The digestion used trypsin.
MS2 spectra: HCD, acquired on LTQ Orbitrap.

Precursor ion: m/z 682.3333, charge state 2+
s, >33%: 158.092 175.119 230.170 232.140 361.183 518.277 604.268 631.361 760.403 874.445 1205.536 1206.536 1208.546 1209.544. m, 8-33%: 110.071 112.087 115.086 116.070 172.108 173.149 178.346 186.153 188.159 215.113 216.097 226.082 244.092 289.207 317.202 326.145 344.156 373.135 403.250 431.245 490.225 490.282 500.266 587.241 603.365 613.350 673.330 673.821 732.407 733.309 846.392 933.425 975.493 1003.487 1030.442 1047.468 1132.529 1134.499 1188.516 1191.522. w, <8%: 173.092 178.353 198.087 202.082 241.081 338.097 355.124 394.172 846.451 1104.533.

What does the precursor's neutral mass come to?
1362.652 Da = 2 × (m/z − 1.00728).

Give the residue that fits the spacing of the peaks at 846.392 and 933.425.
The gap is 87.033, which matches serine (S), residue mass 87.032.

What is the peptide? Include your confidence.
* (+229.16)-SNSLENEEGR (0.99)

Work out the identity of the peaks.
112.09 (imm(R-NH3)), 158.09 (y1-NH3), 175.12 (y1), 202.08 (internal-NS), 215.11 (y2-NH3), 216.10 (internal-EN-CO), 226.08 (internal-EN-H2O), 230.17 (tag ion), 232.14 (y2), 244.09 (internal-EN), 289.21 (a1), 317.20 (b1), 344.16 (y3-NH3), 355.12 (internal-ENE-H2O), 361.18 (y3), 373.14 (internal-ENE), 403.25 (a2), 431.25 (b2), 490.23 (y4), 490.28 (a3), 500.27 (b3-H2O), 518.28 (b3), 587.24 (y5-NH3), 603.37 (a4), 604.27 (y5), 613.35 (b4-H2O), 631.36 (b4), 673.33 (p-H2O++), 673.82 (p-NH3++), 732.41 (a5), 733.31 (y6), 760.40 (b5), 846.39 (y7), 846.45 (a6), 874.45 (b6), 933.43 (y8), 975.49 (a7), 1003.49 (b7), 1030.44 (y9-NH3), 1047.47 (y9), 1104.53 (a8), 1132.53 (b8)

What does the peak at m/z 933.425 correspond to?
m/z 933.425 represents y8, namely the last 8 residues (SLENEEGR), charge 1+.